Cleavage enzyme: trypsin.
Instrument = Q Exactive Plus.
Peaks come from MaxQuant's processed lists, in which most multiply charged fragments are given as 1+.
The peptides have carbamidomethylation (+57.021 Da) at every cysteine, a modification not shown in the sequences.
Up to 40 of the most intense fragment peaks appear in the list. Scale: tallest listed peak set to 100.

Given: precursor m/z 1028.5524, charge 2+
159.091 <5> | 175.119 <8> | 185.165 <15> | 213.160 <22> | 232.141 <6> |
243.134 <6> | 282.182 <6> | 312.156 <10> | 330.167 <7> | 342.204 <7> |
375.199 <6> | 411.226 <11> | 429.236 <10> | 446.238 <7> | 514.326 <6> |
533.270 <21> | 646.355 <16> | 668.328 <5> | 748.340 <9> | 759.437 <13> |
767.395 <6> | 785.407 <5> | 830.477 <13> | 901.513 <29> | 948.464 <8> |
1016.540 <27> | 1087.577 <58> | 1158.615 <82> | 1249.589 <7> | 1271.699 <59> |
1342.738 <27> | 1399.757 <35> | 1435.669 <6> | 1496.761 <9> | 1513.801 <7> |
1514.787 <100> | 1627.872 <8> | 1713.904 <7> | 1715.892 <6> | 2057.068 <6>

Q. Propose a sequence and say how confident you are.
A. {"VLESLN(+0.98)GALAADAALLSAAER": "confident, 98%"}

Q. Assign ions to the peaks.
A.
175.12	y1
185.17	a2
213.16	b2
243.13	internal-LE
312.16	internal-LES-H2O
330.17	internal-LES
342.20	b3
375.20	y3
411.23	b4-H2O
429.24	b4
446.24	y4
533.27	y5
646.36	y6
759.44	y7
767.40	b8-H2O
785.41	b8
830.48	y8
901.51	y9
1016.54	y10
1087.58	y11
1158.62	y12
1271.70	y13
1342.74	y14
1399.76	y15
1514.79	y16
1627.87	y17

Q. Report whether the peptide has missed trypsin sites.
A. No site was missed.

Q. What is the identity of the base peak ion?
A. The peak at m/z 1514.787 is assigned to y16, which represents the last 16 residues (NGALAADAALLSAAER), charge 1+.

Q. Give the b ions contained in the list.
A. b2, b3, b4 and b8.